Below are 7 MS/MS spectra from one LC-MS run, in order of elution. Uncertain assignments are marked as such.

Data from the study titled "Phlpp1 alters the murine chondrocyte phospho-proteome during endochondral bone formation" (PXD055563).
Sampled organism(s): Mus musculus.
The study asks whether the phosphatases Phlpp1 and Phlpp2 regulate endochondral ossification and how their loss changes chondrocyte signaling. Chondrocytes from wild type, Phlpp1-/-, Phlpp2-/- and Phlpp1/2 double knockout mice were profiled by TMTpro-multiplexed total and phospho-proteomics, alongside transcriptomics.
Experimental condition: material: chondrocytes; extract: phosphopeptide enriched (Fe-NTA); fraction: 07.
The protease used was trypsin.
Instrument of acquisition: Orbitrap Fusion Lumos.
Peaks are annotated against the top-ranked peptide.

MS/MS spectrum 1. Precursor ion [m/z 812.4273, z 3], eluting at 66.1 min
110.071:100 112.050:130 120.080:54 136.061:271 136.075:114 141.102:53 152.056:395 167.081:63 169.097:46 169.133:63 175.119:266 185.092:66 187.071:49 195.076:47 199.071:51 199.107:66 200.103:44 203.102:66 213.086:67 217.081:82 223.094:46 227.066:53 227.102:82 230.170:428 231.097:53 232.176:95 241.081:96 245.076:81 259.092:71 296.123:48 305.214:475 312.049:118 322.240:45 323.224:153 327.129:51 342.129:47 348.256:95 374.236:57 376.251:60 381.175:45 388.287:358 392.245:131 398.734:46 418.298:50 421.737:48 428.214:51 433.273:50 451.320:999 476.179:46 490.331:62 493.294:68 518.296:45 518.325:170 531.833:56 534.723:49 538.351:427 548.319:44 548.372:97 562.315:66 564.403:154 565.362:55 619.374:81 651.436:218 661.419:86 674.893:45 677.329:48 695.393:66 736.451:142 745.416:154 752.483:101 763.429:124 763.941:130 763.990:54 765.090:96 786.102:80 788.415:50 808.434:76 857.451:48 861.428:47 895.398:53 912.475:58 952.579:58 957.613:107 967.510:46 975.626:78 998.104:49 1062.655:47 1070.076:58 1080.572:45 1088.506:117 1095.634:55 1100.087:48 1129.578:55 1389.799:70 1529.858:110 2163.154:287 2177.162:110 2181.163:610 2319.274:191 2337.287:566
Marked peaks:
- 305.214: cleaved tag
- 175.119: y1
- 392.245: b1
- 1529.858: y12-H3PO4
- 957.613: y6-H2O
- 975.626: y6
- 808.434: b5
- 1389.799: y10
- 493.294: b2
- 562.315: b3-H2O
- 531.833: y7²⁺
- 1062.655: y7
Ranking:
1. [TMTpro]-STSIDT[Phospho]GPTESPASLK[TMTpro]R [0.80]
2. [TMTpro]-STS[Phospho]IDTGPTESPASLK[TMTpro]R [0.10]

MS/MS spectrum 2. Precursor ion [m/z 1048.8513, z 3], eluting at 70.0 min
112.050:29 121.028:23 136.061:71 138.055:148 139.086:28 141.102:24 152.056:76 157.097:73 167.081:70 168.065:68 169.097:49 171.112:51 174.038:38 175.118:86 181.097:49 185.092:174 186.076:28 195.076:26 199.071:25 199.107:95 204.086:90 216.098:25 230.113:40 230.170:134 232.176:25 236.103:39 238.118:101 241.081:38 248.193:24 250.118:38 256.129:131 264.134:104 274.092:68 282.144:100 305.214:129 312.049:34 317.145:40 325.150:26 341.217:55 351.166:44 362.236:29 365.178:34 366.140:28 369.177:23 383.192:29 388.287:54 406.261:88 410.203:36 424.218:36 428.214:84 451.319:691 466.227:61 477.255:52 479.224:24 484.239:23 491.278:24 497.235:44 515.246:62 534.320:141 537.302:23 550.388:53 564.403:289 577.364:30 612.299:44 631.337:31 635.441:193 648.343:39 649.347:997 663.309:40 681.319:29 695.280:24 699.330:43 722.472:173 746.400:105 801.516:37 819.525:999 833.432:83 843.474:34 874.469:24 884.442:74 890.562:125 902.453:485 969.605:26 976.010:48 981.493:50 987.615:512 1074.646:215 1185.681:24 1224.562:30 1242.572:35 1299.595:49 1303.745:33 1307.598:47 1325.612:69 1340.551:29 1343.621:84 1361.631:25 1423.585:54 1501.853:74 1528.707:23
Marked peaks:
- 819.525: y5
- 649.347: b3
- 451.319: y1
- 987.615: y7
- 902.453: b6-H3PO4
- 564.403: y2
- 1074.646: y8
- 635.441: y3
- 185.092: PS internal
- 722.472: y4
- 534.320: b2
- 256.129: SPA internal
- 305.214: cleaved tag
- 890.562: y6
- 746.400: b4
- 264.134: PSP-H2O internal
- 238.118: SPA-H2O internal
- 282.144: PSP internal
- 199.107: TP internal
- 406.261: b1
- 428.214: PTTQ internal
- 833.432: b5
- 1501.853: y12
- 157.097: PS-CO internal
- 167.081: PS-H2O internal
- 515.246: PTTQS internal
- 171.112: TP-CO internal
- 181.097: TP-H2O internal
- 169.097: PA internal
- 612.299: PSPTTQ internal
- 317.145: TQS internal
- 230.113: TQ internal
- 801.516: y5-H2O
- 424.218: PAPSA internal
- 843.474: y14²⁺
- 1303.745: y10
- 631.337: b3-H2O
- 383.192: TPSP internal
- 1340.551: b9-H2O
- 969.605: y7-H2O
- 216.098: QS internal
- 1361.631: b10-H3PO4
- 1185.681: y9-NH3
- 141.102: PA-CO internal
- 537.302: PAPSAI internal
- 484.239: PSPTT internal
Ranking:
1. [TMTpro]-TQDPSS[Phospho]PC[Carbamidomethyl]TTPSPTTQSPAPSAIK[TMTpro] [0.95]
Theoretical neutral mass: 3143.5343 Da
Order not fixed by the main ion series: S6-T10, P11-S12, P13-T14, T15-Q16

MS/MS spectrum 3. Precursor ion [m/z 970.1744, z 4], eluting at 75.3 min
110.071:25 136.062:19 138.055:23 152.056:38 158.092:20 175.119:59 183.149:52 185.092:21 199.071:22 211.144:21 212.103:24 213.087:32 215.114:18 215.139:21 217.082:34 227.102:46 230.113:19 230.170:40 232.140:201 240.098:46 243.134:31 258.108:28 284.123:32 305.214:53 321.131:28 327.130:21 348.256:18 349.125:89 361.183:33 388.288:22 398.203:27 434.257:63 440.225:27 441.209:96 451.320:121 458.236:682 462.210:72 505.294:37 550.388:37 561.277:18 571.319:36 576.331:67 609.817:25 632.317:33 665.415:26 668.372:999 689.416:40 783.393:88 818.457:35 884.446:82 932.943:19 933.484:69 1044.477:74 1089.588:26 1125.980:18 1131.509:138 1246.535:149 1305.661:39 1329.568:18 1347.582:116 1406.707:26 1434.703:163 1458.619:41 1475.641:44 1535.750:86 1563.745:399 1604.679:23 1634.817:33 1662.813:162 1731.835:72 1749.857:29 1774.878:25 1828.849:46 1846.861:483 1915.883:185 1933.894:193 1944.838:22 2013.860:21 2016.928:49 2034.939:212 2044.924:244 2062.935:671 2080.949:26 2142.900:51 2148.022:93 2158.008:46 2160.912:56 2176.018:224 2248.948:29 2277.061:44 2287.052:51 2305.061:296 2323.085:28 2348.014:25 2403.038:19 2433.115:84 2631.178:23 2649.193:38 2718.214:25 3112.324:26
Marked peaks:
- 668.372: y6
- 458.236: y4
- 2062.935: b16-H3PO4
- 1846.861: b14-H3PO4
- 1563.745: b11
- 2305.061: b18-H3PO4
- 2176.018: b17-H3PO4
- 232.140: y2
- 1933.894: b15-H3PO4
- 1434.703: b10
- 1662.813: b12
- 1246.535: y11
- 1131.509: y10
- 1347.582: y12
- 441.209: y4-NH3
- 783.393: y7
- 1535.750: a11
- 2433.115: b19-H3PO4
- 884.446: y8
- 1044.477: y9
- 1731.835: b13-H3PO4
- 933.484: b6
- 576.331: b3
- 434.257: b1
- 175.119: y1
- 2160.912: b16
- 305.214: cleaved tag
- 183.149: PL-CO internal
- 2142.900: b16-H2O
- 240.098: EQ-H2O internal
- 227.102: PE internal
- 1475.641: y13
- 1458.619: y13-NH3
- 689.416: b4
- 1305.661: b9
- 2649.193: b21-H3PO4
- 505.294: b2
- 571.319: y5
- 818.457: b5
- 217.082: ES internal
- 361.183: y3
- 1634.817: a12
- 284.123: PEG internal
- 213.087: DP internal
- 243.134: LE internal
- 258.108: EQ internal
- 440.225: y4-H2O
- 1089.588: b7
- 1406.707: a10
- 3112.324: b25-H3PO4
- 609.817: b8²⁺
- 212.103: QT-H2O internal
- 1604.679: y14
- 1944.838: b14
- 199.071: ES-H2O internal
- 211.144: PL internal
- 2013.860: b15-H2O
- 185.092: DP-CO internal
- 215.139: LE-CO internal
- 158.092: y1-NH3
- 2403.038: b18
- 230.113: QT internal
- 215.114: y2-NH3
- 1329.568: y12-H2O
Ranking:
1. [TMTpro]-EAALEDRESEEVS[Phospho]DSELEQTDSC[Carbamidomethyl]TDPLPEGR [0.65]
2. [TMTpro]-EAALEDRESEEVSDS[Phospho]ELEQTDSC[Carbamidomethyl]TDPLPEGR [0.35]

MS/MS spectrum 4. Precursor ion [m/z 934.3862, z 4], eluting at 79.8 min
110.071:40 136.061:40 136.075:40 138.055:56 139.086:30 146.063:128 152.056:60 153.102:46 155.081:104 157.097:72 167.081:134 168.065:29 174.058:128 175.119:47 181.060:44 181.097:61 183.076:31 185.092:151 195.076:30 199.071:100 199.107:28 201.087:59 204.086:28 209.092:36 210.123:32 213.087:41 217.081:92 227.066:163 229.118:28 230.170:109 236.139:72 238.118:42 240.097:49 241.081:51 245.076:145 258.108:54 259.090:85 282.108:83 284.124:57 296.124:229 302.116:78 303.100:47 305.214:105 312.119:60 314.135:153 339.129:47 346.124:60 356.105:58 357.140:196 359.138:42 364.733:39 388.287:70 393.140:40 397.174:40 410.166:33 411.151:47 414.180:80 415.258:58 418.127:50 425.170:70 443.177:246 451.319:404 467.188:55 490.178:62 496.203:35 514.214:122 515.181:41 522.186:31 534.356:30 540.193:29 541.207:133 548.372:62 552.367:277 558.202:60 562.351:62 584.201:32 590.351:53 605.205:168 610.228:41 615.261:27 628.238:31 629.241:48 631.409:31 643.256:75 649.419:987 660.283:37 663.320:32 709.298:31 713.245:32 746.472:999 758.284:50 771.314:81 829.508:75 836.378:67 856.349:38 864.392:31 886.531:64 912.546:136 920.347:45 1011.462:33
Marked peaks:
- 746.472: y4
- 649.419: y3
- 451.319: y1
- 552.367: y2
- 443.177: PSEE internal
- 296.124: PSE-H2O internal
- 357.140: PSGD internal
- 605.205: PGM[Oxidation]GMD internal
- 314.135: PSE internal
- 174.058: b1
- 146.063: a1
- 514.214: PSEEA internal
- 305.214: cleaved tag
- 302.116: PGM[Oxidation] internal
- 829.508: y5-H3PO4
- 643.256: PSEEAE internal
- 490.178: PGM[Oxidation]GM internal
- 346.124: SEE internal
- 415.258: y5-H3PO4²⁺
- 258.108: EAG internal
- 418.127: b3
- 240.097: EAG-H2O internal
- 303.100: b2
- 359.138: PGM[Oxidation]G internal
- 515.181: b4
- 364.733: y4-H2O²⁺
- 584.201: b5-H2O
- 713.245: b6-H2O
- 631.409: y3-H2O
- 534.356: y2-H2O
Ranking:
1. [Acetyl]-MEDPSEEAEQPSGDPGM[Oxidation]GMDSVEAGDTT[Phospho]PPTK[TMTpro] [0.85]
Theoretical neutral mass: 3733.5167 Da
Order not fixed by the main ion series: S5-T28

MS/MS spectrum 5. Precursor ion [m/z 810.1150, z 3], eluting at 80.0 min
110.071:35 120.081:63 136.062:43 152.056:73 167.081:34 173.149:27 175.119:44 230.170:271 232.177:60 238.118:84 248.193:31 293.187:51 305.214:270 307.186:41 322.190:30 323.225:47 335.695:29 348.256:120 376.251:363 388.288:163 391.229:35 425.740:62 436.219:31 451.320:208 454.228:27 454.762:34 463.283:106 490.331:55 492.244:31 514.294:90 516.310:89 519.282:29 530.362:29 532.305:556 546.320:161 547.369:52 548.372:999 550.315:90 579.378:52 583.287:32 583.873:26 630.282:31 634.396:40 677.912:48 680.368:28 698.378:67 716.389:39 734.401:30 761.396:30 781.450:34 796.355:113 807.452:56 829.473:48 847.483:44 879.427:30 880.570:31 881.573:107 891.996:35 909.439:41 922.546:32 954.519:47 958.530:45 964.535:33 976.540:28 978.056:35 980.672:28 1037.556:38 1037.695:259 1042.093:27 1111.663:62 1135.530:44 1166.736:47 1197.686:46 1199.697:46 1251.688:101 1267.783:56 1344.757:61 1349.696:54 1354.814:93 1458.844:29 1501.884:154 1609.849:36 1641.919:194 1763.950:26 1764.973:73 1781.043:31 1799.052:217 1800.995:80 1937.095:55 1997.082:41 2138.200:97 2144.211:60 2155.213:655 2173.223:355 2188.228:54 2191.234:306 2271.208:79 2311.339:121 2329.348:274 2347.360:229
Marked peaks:
- 548.372: y2
- 532.305: b3-H3PO4
- 376.251: b1
- 305.214: cleaved tag
- 1037.695: y4
- 1799.052: y11
- 451.320: y1
- 1501.884: y8
- 348.256: a1
- 796.355: b5-H2O
- 463.283: b2
- 1354.814: y7
- 120.081: immonium F
- 1267.783: y6
- 677.912: y7²⁺
- 829.473: b6-H3PO4
- 1166.736: y5
- 909.439: b6-H2O
- 634.396: y6²⁺
- 716.389: b5-H3PO4
- 891.996: b12-H3PO4²⁺
- 978.056: y13-H3PO4²⁺
- 630.282: b3
- 1781.043: y11-H2O
- 530.362: y2-H2O
- 976.540: b7-H3PO4
- 980.672: y3
- 583.873: y5²⁺
Ranking:
1. [TMTpro]-ASS[Phospho]PSLFSTEGK[TMTpro]PK[TMTpro] [0.98]
Theoretical neutral mass: 2427.3232 Da
Order not fixed by the main ion series: P4-L6

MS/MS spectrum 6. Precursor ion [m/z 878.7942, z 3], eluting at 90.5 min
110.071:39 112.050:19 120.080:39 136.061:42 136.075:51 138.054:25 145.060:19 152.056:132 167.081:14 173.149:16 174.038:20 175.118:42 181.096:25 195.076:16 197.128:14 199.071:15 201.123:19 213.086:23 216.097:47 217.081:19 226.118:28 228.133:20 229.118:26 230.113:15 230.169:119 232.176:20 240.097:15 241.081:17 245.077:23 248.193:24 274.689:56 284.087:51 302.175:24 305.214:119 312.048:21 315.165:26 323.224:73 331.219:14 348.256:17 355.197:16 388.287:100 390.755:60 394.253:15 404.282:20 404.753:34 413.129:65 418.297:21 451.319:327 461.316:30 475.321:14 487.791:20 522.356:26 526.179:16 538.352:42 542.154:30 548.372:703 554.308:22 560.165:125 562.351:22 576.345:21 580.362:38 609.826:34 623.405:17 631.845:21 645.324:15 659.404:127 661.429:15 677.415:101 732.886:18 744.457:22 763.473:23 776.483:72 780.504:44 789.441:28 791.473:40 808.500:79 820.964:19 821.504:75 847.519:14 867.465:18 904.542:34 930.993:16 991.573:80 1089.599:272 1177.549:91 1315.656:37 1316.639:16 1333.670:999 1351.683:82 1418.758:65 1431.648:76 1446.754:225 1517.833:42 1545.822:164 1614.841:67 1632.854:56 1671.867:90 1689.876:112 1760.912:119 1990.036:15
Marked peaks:
- 1333.670: b9-H3PO4
- 548.372: y2
- 451.319: y1
- 1089.599: b7-H3PO4
- 1446.754: b10-H3PO4
- 1545.822: b11-H3PO4
- 659.404: y3-H2O
- 305.214: cleaved tag
- 1760.912: b14-H3PO4
- 1689.876: b13-H3PO4
- 677.415: y3
- 991.573: y7
- 808.500: b4
- 1431.648: b9
- 776.483: y4
- 274.689: y2²⁺
- 1632.854: b12-H3PO4
- 216.097: SGA internal
- 780.504: a4
- 791.473: b4-NH3
- 120.080: immonium F
- 904.542: y6
- 404.753: b4²⁺
- 609.826: b8-H3PO4²⁺
- 461.316: b1
- 315.165: VSGA internal
- 229.118: DI internal
- 245.077: DE internal
- 487.791: b6-H3PO4²⁺
- 228.133: GAV internal
- 217.081: DE-CO internal
- 201.123: VT internal
- 145.060: SG internal
- 661.429: b3
- 331.219: b3²⁺
- 847.519: y5
Ranking:
1. [TMTpro]-RVTFPS[Phospho]DEDIVSGAVEPK[TMTpro] [0.99]
Theoretical neutral mass: 2633.3599 Da
Order not fixed by the main ion series: V2-T3, P5-D9, I10-V11

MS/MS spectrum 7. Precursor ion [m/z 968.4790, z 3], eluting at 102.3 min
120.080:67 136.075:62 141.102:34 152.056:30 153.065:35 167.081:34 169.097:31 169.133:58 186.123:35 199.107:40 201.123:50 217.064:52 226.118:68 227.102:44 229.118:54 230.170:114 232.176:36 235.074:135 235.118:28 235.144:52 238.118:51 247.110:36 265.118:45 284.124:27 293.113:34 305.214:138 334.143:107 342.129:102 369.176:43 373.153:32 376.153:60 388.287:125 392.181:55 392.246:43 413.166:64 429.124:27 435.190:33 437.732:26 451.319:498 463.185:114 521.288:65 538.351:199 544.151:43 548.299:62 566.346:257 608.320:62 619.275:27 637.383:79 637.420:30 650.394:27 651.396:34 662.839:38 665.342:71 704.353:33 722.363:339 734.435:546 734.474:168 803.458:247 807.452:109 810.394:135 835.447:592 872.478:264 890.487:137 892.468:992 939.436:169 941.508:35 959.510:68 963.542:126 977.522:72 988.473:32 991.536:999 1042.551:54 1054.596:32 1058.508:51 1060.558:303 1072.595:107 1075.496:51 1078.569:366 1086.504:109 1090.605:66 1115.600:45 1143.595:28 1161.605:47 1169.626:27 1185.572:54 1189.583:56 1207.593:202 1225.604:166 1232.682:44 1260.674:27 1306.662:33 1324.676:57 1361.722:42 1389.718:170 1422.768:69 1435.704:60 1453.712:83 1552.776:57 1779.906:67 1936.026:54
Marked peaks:
- 991.536: b8
- 892.468: b7
- 835.447: b6
- 734.435: y4
- 451.319: y1
- 1078.569: b9
- 722.363: b5
- 1060.558: b9-H2O
- 566.346: y2
- 803.458: y5-H3PO4
- 1207.593: b10-H2O
- 1389.718: b12-CH4SO
- 1225.604: b10
- 305.214: cleaved tag
- 890.487: y6-H3PO4
- 235.074: SM[Oxidation] internal
- 963.542: a8
- 463.185: SM[Oxidation]VE internal
- 807.452: a6
- 334.143: VSM[Oxidation] internal
- 1453.712: b12
- 637.383: y3
- 977.522: y7-H3PO4
- 665.342: b4
- 1090.605: y8-H3PO4
- 521.288: b2
- 136.075: immonium Y
- 608.320: b3
- 376.153: M[Oxidation]VE internal
- 1435.704: b12-H2O
- 1552.776: b13-CH4SO
- 1324.676: b11
- 392.181: VEY internal
- 229.118: VE internal
- 1042.551: y17-H3PO4²⁺
- 217.064: SM[Oxidation]-H2O internal
- 1075.496: y7
- 201.123: LS internal
- 1161.605: b10-CH4SO
- 265.118: EY-CO internal
- 392.246: b1
- 247.110: M[Oxidation]V internal
- 293.113: EY internal
- 141.102: PA-CO internal
- 704.353: b5-H2O
- 1306.662: b11-H2O
- 988.473: y6
- 169.097: PA internal
- 284.124: PAD internal
- 1260.674: b11-CH4SO
Ranking:
1. [TMTpro]-SESGGLGVSM[Oxidation]VEYVLSSS[Phospho]PADK[TMTpro] [0.95]
Theoretical neutral mass: 2902.4168 Da
Order not fixed by the main ion series: Y13-L15, S17-S18